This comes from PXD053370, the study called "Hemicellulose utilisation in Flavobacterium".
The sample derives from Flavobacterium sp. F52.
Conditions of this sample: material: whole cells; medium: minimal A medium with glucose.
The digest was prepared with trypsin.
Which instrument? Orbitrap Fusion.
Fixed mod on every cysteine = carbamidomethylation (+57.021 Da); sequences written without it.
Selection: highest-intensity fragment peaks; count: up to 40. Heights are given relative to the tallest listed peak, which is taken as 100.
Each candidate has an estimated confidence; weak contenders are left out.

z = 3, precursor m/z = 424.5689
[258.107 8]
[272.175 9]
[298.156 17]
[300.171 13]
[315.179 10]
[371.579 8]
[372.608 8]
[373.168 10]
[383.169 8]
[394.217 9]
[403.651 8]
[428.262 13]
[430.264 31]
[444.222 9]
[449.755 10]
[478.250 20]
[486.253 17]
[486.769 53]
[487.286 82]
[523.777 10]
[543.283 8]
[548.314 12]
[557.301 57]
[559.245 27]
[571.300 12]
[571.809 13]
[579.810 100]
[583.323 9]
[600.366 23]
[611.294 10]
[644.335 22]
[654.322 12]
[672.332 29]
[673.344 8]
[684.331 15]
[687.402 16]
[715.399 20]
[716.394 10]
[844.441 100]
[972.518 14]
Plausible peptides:
1) LWKEDIGPVSK - confident
Chemical formula: C59H94N14O17 | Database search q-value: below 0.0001 | Precursor neutral mass: 1270.685 Da | Residues the ladder does not order: P8-K11
Fragment assignments: a2 (272.175), b2 (300.171), internal-WK (315.179), internal-KED (373.168), b3 (428.262), y4 (430.264), internal-WKE (444.222), y9-NH3^2+ (478.250), internal-KEDI (486.253), y9^2+ (486.769), y5 (487.286), b4 (557.301), internal-WKED (559.245), y10-NH3^2+ (571.300), y10^2+ (579.810), y6 (600.366), a5 (644.335), b5-H2O (654.322), b5 (672.332), y7 (715.399), y8 (844.441), y9 (972.518)